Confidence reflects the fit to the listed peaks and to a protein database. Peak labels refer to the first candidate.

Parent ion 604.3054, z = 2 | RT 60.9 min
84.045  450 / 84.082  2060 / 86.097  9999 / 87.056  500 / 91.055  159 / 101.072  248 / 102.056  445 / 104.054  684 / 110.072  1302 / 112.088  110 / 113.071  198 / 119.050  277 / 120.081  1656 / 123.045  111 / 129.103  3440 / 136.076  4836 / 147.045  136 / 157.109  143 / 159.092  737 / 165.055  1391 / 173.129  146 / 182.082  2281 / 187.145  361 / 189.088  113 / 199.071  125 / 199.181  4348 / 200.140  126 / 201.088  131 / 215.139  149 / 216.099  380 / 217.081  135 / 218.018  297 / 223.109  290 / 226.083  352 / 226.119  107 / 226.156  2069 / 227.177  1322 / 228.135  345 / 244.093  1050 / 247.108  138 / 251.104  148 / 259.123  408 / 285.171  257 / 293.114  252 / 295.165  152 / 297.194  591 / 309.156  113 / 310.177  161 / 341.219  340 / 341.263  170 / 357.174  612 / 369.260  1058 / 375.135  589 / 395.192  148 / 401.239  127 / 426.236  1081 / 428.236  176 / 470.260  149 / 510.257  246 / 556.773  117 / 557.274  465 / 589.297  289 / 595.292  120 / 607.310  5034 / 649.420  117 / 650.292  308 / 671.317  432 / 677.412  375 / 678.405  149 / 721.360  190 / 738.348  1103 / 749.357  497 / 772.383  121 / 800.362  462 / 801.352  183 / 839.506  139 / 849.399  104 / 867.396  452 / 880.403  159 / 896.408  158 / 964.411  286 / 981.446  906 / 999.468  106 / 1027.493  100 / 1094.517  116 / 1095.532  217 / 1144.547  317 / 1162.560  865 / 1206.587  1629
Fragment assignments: 182.082 = y1, 510.257 = y4, 607.310 = y5, 738.348 = y6, 867.396 = y7, 981.446 = y8, 1094.517 = y9, 227.177 = b2, 341.219 = b3, 470.260 = b4, 293.114 = y2-H2O, 589.297 = y5-H2O, 964.411 = y8-NH3, 199.181 = a2, 595.292 = prec-H2O 2+, 200.140 = int(KA), 201.088 = int(AE), 216.099 = int(NE-CO), 226.083 = int(NE-H2O), 226.156 = int(PK), 228.135 = int(LN), 244.093 = int(NE), 297.194 = int(PKA), 375.135 = int(NEM), 426.236 = int(PKAE), 428.236 = int(MPKA), 84.045 = imm(E-H2O), 84.082 = imm(K-NH3), 86.097 = imm(L/I), 87.056 = imm(N), 102.056 = imm(E), 104.054 = imm(M), 136.076 = imm(Y)
Putative peptide: ILNEMPKAEY (near certain, 99%)
Elemental formula: C54H86N12O17S
Theoretical neutral mass: 1206.5955 Da
Error: +0.7 ppm
Matched intensity: 66%
Backbone bonds with an ion: 7 of 9
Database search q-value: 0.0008
Protein match: Probable ATP-dependent RNA helicase DDX60 (DDX60, Q8IY21)
Position in protein: 17-26
Organism: Homo sapiens

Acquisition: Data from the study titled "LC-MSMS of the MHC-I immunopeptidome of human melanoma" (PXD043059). The sample comes from Homo sapiens. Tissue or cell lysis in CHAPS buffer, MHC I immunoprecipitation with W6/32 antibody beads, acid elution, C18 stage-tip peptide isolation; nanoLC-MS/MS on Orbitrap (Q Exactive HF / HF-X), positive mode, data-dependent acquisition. Conditions of this sample: extract: MHC class I immunoprecipitated peptides. No protease was added before measurement.